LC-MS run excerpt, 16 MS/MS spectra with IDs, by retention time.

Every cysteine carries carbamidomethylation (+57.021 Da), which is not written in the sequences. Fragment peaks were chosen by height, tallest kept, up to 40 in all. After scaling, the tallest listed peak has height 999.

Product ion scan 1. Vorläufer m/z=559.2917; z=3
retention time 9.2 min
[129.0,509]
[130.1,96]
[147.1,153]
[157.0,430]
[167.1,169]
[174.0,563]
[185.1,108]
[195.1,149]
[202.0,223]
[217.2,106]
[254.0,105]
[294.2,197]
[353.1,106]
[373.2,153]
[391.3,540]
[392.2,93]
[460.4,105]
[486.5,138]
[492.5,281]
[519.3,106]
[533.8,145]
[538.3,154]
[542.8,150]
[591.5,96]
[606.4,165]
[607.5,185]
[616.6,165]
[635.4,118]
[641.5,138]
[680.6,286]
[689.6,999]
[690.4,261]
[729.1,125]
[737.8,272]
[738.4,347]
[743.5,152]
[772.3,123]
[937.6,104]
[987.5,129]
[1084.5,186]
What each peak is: y1 = 147.1, y2 = 294.2, y3 = 391.3, y4 = 519.3, y5 = 606.4, y6 = 743.5, y8 = 937.6, y9^2+ = 533.8, y12^2+ = 689.6, y13^2+ = 737.8, y13^3+ = 492.5, b2 = 202.0, y1-H2O = 129.0, y3-H2O = 373.2, y12-H2O^2+ = 680.6, y13-H2O^2+ = 729.1, b2-NH3 = 185.1, a2 = 174.0, y3 iso1 = 392.2
Putative peptide: NSPPTLEGHHSKPFK
Estimated confidence: high, 99%
Alternative assignments: none found
PTMs: none
Mass error: +3.3 ppm
Bond coverage: 10 of 14
Order not shown by the fragments: N1-S2, P4-L6, G8-H9

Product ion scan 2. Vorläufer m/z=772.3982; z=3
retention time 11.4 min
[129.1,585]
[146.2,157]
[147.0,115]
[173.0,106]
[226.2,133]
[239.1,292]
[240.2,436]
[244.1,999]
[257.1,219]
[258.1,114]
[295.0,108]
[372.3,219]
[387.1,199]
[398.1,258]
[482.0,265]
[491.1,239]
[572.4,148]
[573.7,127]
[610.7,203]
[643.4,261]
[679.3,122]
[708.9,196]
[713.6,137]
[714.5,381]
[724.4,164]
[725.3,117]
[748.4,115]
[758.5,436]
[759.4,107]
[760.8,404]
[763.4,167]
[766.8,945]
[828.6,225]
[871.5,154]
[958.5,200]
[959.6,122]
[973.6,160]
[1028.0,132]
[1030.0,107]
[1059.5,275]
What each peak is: y2 = 244.1, y3 = 372.3, y5 = 572.4, y6 = 643.4, y7 = 758.5, y8 = 871.5, y9 = 958.5, y10 = 1059.5, y17^2+ = 973.6, y18^2+ = 1030.0, b2 = 257.1, b11^2+ = 679.3, y1-H2O = 129.1, y2-H2O = 226.2, b2-H2O = 239.1, precursor-H2O^3+ = 766.8, y7 iso1 = 759.4, y9 iso1 = 959.6
Putative peptide: QQIKENKEEETSIDAAEKPK
Estimated confidence: high, 99%
Alternative assignments: none found
PTMs: none
Mass error: +3.3 ppm
Bond coverage: 10 of 19
Order not shown by the fragments: K4-E10, A16-E17, P19-K20

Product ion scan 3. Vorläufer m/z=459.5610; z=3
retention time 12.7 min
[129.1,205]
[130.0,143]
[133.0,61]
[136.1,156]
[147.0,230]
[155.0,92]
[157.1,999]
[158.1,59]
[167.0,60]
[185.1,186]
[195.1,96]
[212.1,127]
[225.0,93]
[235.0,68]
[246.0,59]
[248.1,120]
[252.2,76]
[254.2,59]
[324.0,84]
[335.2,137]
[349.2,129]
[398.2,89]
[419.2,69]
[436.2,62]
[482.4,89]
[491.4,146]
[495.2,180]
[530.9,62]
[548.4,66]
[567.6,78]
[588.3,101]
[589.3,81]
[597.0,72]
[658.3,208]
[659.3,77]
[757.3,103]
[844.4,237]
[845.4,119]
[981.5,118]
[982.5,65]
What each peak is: y1 = 147.0, y2 = 248.1, y3 = 335.2, y4 = 495.2, y5 = 658.3, y6 = 757.3, y7 = 844.4, y8 = 981.5, y8^2+ = 491.4, y9^2+ = 548.4, y10^2+ = 597.0, y10^3+ = 398.2, y11^3+ = 436.2, b2 = 185.1, y1-H2O = 129.1, y8-H2O^2+ = 482.4, a2 = 157.1, a3 = 254.2, Y immonium = 136.1, y5 iso1 = 659.3, y7 iso1 = 845.4, y8 iso1 = 982.5
Putative peptide: ALPNHSVYCSTK
Estimated confidence: high, 99%
Alternative assignments: none found
PTMs: only the fixed ones
Mass error: +4.2 ppm
Bond coverage: 11 of 11
Order not shown by the fragments: none

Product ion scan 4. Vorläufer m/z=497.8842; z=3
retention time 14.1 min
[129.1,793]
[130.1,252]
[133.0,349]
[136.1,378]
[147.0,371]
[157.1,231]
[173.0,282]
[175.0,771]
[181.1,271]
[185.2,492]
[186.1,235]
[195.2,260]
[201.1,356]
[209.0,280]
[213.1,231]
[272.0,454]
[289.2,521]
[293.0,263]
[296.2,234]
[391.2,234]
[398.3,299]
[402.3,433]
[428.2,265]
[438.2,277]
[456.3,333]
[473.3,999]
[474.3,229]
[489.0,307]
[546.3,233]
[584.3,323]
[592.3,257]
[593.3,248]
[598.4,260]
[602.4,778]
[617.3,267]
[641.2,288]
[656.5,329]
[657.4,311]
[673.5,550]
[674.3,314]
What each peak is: y1 = 175.0, y2 = 289.2, y3 = 402.3, y4 = 473.3, y5 = 602.4, y6 = 673.5, b2-H2O = 209.0, b3-H2O = 296.2, b5-H2O = 584.3, b6-H2O = 641.2, y6 iso1 = 674.3
Putative peptide: EPSCQGCAEALNR
Estimated confidence: high, 99%
Alternative assignments: none found
PTMs: only the fixed ones
Mass error: +4.4 ppm
Bond coverage: 6 of 12
Order not shown by the fragments: E1-C7

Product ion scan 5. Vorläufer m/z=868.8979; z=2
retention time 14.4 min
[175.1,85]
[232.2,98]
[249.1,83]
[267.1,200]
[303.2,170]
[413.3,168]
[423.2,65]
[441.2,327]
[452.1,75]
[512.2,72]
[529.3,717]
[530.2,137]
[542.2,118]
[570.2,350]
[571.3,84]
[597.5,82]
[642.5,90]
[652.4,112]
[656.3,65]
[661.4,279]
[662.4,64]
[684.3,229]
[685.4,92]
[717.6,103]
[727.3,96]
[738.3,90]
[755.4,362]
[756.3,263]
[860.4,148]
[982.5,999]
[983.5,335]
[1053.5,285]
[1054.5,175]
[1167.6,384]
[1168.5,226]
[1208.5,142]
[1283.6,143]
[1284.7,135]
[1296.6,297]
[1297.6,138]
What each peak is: y2 = 232.2, y3 = 303.2, y5 = 529.3, y6 = 642.5, y9 = 982.5, y10 = 1053.5, y11 = 1167.6, y12 = 1296.6, y13^2+ = 717.6, b4 = 441.2, b5 = 570.2, b6 = 684.3, b7 = 755.4, b11 = 1208.5, y5-NH3 = 512.2, b4-H2O = 423.2, a4 = 413.3, a5 = 542.2, a6 = 656.3, a7 = 727.3, b2 or y1 = 175.1, b7-NH3 or y7-H2O = 738.3, y5 iso1 = 530.2, b5 iso1 = 571.3, b6 iso1 = 685.4, y9 iso1 = 983.5, y10 iso1 = 1054.5, y11 iso1 = 1168.5, y12 iso1 = 1297.6
Putative peptide: SSEHENAPENIPEAGR
Estimated confidence: high, 99%
Alternative assignments: none found
PTMs: none
Mass error: +2.9 ppm
Bond coverage: 9 of 15
Order not shown by the fragments: S1-E3, P8-N10, P12-E13, G15-R16

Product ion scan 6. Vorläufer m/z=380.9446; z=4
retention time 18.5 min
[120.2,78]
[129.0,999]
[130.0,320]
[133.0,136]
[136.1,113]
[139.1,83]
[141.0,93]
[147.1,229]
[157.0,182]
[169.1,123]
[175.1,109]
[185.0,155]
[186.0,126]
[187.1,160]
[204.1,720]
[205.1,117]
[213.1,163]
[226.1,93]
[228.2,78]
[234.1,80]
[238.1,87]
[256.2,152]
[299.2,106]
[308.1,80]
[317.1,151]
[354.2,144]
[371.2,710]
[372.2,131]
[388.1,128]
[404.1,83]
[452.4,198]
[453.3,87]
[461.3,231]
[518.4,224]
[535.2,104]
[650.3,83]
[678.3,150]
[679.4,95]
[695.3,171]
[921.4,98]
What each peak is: y1 = 147.1, y2 = 204.1, y3 = 317.1, y4 = 388.1, b2 = 256.2, b3 = 371.2, b4 = 518.4, b5 = 678.3, b6^2+ = 404.1, b7 = 921.4, b7^2+ = 461.3, b7^3+ = 308.1, y2-NH3 = 187.1, y3-H2O = 299.2, b2-H2O = 238.1, b3-NH3 = 354.2, b7-H2O^2+ = 452.4, a2 = 228.2, y1-H2O or a1 = 129.0, a5 or b11-H2O^2+ = 650.3, F immonium = 120.2, b3 iso1 = 372.2
Putative peptide: RVDFCKDPDAIGK
Estimated confidence: high, 99%
Alternative assignments: none found
PTMs: only the fixed ones
Mass error: +2.6 ppm
Bond coverage: 10 of 12
Order not shown by the fragments: R1-V2, P8-D9

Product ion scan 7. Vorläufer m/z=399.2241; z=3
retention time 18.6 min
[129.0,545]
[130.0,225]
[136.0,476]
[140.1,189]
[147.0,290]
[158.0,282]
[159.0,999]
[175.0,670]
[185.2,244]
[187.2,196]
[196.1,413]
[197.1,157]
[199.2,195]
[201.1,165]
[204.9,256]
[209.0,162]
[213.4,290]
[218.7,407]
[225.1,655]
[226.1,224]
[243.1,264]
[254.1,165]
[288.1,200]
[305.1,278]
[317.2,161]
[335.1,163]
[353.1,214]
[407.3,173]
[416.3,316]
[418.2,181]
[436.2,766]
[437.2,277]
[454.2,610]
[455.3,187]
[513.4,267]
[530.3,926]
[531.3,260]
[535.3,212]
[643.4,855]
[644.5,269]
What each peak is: y1 = 175.0, y2 = 288.1, y3 = 416.3, y4 = 530.3, y5 = 643.4, b2 = 225.1, b3 = 353.1, b4 = 454.2, b4-H2O = 436.2, b5-H2O = 535.3, b4 iso1 = 455.3, y4 iso1 = 531.3, y5 iso1 = 644.5
Putative peptide: HSQTVLNQLR
Estimated confidence: high, 99%
Alternative assignments: none found
PTMs: none
Mass error: +3.0 ppm
Bond coverage: 8 of 9
Order not shown by the fragments: H1-S2

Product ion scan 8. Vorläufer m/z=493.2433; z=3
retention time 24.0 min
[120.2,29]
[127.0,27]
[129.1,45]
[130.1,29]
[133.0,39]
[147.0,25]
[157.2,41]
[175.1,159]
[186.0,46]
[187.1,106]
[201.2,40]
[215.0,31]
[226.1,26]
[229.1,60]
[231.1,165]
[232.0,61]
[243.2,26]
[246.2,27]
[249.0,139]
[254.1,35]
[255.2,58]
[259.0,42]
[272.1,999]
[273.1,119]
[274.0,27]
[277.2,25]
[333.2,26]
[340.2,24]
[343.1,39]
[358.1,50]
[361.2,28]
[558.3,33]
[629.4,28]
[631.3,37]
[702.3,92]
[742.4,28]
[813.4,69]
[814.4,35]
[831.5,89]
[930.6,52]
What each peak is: y1 = 175.1, y2 = 272.1, y5 = 629.4, y6 = 742.4, b2 = 277.2, y1-H2O = 157.2, y2-NH3 = 255.2, b2-H2O = 259.0, b3-H2O = 358.1, b5-H2O = 558.3, b7-H2O = 831.5, a2 = 249.0, F immonium = 120.2
Putative peptide: EFVEACLNKDPR
Estimated confidence: fairly high, 90%
Alternative assignments: none found
PTMs: only the fixed ones
Mass error: +3.3 ppm
Bond coverage: 5 of 11
Order not shown by the fragments: E1-F2, V3-C6, N8-D10

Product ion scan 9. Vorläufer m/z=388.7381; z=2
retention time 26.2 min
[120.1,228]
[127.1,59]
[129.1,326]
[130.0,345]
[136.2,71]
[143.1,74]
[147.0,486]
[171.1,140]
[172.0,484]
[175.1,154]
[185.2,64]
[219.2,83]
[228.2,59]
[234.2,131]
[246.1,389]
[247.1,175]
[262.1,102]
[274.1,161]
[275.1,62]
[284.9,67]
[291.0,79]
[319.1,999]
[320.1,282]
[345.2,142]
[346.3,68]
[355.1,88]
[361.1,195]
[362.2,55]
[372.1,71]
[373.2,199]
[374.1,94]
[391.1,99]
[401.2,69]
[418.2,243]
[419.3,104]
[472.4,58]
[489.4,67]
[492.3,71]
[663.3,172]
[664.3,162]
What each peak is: y1 = 147.0, y2 = 246.1, y3 = 345.2, y4 = 492.3, y6 = 663.3, b2 = 171.1, y1-H2O = 129.1, y1-NH3 = 130.0, y2-H2O = 228.2, a2 = 143.1, F immonium = 120.1
Putative peptide: IGNFVVK
Estimated confidence: high, 99%
Alternative assignments: none found
PTMs: none
Mass error: +3.1 ppm
Bond coverage: 6 of 6
Order not shown by the fragments: none

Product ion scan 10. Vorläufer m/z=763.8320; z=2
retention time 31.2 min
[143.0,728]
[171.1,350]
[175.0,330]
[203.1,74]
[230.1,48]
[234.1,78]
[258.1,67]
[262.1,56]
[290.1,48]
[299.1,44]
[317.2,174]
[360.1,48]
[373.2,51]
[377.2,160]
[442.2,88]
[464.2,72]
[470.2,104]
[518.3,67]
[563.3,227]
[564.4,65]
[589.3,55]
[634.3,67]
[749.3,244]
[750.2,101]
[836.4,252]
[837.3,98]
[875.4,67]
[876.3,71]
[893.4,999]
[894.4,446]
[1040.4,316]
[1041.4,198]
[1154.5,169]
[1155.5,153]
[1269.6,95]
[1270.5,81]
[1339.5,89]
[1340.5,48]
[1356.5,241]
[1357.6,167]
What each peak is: y1 = 175.0, y2 = 290.1, y3 = 377.2, y4 = 563.3, y6 = 749.3, y7 = 836.4, y8 = 893.4, y9 = 1040.4, y10 = 1154.5, y11 = 1269.6, y12 = 1356.5, b2 = 171.1, b3 = 258.1, b4 = 373.2, b6 = 634.3, y3-NH3 = 360.1, y8-H2O = 875.4, y8-NH3 = 876.3, y12-NH3 = 1339.5, b5-NH3 = 470.2, a2 = 143.0, a3 = 230.1, y4 iso1 = 564.4, y6 iso1 = 750.2, y7 iso1 = 837.3, y8 iso1 = 894.4, y9 iso1 = 1041.4, y10 iso1 = 1155.5, y11 iso1 = 1270.5, y12-NH3 iso1 = 1340.5, y12 iso1 = 1357.6
Putative peptide: AVSDNFGSGEWSDR
Estimated confidence: high, 99%
Alternative assignments: none found
PTMs: none
Mass error: +4.0 ppm
Bond coverage: 11 of 13
Order not shown by the fragments: A1-V2, G9-E10

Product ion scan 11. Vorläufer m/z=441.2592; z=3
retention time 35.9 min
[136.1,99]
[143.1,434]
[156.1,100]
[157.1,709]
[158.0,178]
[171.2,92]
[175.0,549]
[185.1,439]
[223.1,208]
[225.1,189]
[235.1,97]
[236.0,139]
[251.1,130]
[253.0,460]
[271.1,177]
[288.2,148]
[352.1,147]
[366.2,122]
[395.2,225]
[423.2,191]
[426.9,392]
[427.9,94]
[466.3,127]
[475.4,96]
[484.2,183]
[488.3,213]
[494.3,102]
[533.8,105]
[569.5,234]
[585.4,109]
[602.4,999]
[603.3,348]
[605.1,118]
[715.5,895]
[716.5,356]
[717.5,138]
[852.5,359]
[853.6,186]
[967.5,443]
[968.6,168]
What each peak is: y1 = 175.0, y2 = 288.2, y4 = 488.3, y5 = 602.4, y6 = 715.5, y7 = 852.5, y7^2+ = 426.9, y8 = 967.5, y8^2+ = 484.2, y9^2+ = 533.8, y10^2+ = 569.5, y11^2+ = 605.1, b2 = 185.1, y2-NH3 = 271.1, y5-NH3 = 585.4, y8-H2O^2+ = 475.4, y1-H2O or a2 = 157.1, y5 iso1 = 603.3, y6 iso1 = 716.5, y7 iso1 = 853.6, y8 iso1 = 968.6
Putative peptide: LAAVDHINTVLR
Estimated confidence: high, 99%
Alternative assignments: none found
PTMs: none
Mass error: +3.3 ppm
Bond coverage: 10 of 11
Order not shown by the fragments: T9-V10

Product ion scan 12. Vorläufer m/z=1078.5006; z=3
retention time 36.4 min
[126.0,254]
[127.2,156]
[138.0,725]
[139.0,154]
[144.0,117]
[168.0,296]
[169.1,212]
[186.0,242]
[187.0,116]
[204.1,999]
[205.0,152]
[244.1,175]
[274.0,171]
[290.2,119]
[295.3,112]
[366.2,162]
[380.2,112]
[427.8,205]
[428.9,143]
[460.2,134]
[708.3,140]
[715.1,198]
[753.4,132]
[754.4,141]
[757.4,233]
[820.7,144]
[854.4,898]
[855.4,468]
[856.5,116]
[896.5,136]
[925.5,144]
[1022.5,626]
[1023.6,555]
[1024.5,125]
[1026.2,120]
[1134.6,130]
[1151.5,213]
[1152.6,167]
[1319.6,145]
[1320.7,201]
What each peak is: y8 = 757.4, y9 = 854.4, y9^2+ = 427.8, y10 = 925.5, y11 = 1022.5, y12 = 1151.5, y16^2+ = 754.4, b3 = 244.1, b5 = 460.2, b8 = 753.4, y9 iso1 = 855.4, y12 iso1 = 1152.6
Putative peptide: GEGESPPVNETEEAAGATGDAIEPAPPGQGAEAK
Estimated confidence: fairly high, 90%
Alternative assignments: none found
PTMs: none
Mass error: +4.8 ppm
Bond coverage: 9 of 33
Order not shown by the fragments: G1-G3, E4-S5, P6-V8, N9-T18, G19-I22, P27-K34

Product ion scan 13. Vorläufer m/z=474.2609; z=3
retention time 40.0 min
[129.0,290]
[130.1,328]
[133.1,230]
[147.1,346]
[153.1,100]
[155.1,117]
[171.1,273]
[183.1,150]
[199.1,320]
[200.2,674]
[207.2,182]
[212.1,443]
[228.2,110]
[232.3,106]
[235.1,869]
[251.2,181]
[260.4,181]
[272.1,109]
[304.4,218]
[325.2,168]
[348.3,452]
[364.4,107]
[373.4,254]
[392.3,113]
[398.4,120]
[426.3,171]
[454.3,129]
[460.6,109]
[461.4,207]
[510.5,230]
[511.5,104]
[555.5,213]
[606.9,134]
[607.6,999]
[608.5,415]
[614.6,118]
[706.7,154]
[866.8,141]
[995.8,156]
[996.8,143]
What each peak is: y1 = 147.1, y2 = 260.4, y3 = 373.4, y4 = 510.5, y5 = 607.6, y5^2+ = 304.4, y6 = 706.7, y7 = 866.8, y8 = 995.8, b2 = 199.1, b4 = 426.3, b5 = 555.5, a4 = 398.4, y4 iso1 = 511.5, y5 iso1 = 608.5
Putative peptide: TPNIECVPHLIK
Estimated confidence: high, 99%
Alternative assignments: none found
PTMs: only the fixed ones
Mass error: +4.5 ppm
Bond coverage: 9 of 11
Order not shown by the fragments: T1-P2, N3-I4

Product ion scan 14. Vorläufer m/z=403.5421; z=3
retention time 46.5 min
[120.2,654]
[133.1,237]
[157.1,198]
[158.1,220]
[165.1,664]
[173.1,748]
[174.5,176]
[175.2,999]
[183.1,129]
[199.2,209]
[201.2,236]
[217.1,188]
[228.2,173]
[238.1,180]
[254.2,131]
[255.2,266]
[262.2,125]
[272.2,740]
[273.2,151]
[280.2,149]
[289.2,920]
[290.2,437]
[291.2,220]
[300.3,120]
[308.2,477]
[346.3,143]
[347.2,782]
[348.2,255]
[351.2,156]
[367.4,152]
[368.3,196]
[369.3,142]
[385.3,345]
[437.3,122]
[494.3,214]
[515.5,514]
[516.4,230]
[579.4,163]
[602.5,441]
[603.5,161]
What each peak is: y1 = 175.2, y2 = 289.2, y4 = 515.5, y5 = 602.5, b2 = 308.2, b3 = 437.3, b4 = 494.3, a2 = 280.2, F immonium = 120.2, y4 iso1 = 516.4, y5 iso1 = 603.5
Putative peptide: FCEGLSILNR
Estimated confidence: high, 99%
Alternative assignments: none found
PTMs: only the fixed ones
Mass error: +2.1 ppm
Bond coverage: 7 of 9
Order not shown by the fragments: F1-C2

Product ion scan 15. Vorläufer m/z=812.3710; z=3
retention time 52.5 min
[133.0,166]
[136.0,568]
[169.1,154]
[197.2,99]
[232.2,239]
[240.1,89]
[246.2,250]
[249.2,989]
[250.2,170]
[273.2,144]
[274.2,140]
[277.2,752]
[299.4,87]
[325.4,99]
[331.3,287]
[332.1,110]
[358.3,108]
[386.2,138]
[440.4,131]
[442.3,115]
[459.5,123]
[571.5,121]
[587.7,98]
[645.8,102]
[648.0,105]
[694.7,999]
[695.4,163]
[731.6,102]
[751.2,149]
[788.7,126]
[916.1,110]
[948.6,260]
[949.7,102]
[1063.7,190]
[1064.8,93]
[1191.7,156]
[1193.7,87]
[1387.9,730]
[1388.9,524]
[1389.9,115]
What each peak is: y2 = 232.2, y5 = 571.5, y6 = 731.6, y7 = 788.7, y8 = 948.6, y9 = 1063.7, y10 = 1191.7, y11^2+ = 645.8, y12 = 1387.9, y12^2+ = 694.7, y13^2+ = 751.2, y16^2+ = 916.1, b2 = 277.2, b4-H2O = 459.5, a2 = 249.2, y10-H2O^2+ or b5-H2O = 587.7, Y immonium = 136.0, y8 iso1 = 949.7, y9 iso1 = 1064.8, y12 iso1 = 1388.9
Putative peptide: YLLSQGICIPVQDCGCSHDGR
Estimated confidence: high, 99%
Alternative assignments: none found
PTMs: only the fixed ones
Mass error: +3.4 ppm
Bond coverage: 12 of 20
Order not shown by the fragments: Y1-L2, L3-Q5, G6-C8, S17-D19, G20-R21

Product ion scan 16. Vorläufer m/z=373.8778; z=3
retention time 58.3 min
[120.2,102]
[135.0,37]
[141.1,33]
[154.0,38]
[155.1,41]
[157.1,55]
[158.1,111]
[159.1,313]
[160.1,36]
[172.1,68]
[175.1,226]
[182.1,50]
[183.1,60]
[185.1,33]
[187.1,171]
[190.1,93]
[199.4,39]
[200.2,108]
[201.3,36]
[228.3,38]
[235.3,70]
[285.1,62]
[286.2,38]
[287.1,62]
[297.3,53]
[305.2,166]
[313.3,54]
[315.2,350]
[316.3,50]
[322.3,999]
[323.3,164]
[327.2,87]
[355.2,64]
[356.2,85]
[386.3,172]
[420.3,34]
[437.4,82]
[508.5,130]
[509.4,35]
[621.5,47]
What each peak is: y1 = 175.1, y2 = 322.3, y3 = 437.4, y5 = 621.5, b2 = 187.1, b3 = 315.2, b4 = 386.3, y2-NH3 = 305.2, y3-NH3 = 420.3, b3-H2O = 297.3, a2 = 159.1, y1-NH3 or b3^2+ = 158.1, y4 or y9-NH3^2+ = 508.5, F immonium = 120.2
Putative peptide: SVQALIADFR
Estimated confidence: high, 99%
Alternative assignments: none found
PTMs: none
Mass error: +2.8 ppm
Bond coverage: 7 of 9
Order not shown by the fragments: S1-V2, I6-A7

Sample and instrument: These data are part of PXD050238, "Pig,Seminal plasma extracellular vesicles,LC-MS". Source organism: Sus scrofa domesticus. Proteomics of seminal plasma extracellular vesicles from boars with extremely high or low sperm motility, to find protein biomarkers related to sperm motility. Twelve boars were studied, six per motility group. Recorded for this sample: strain: Yorkshire; material: seminal plasma extracellular vesicles; extract: ultracentrifugation-isolated vesicles, urea lysis, FASP trypsin digest. Enzyme: trypsin. Peptides were fragmented with HCD and the spectra were recorded on Orbitrap Fusion. Fragments were measured at unit resolution, so match them within 0.5 m/z.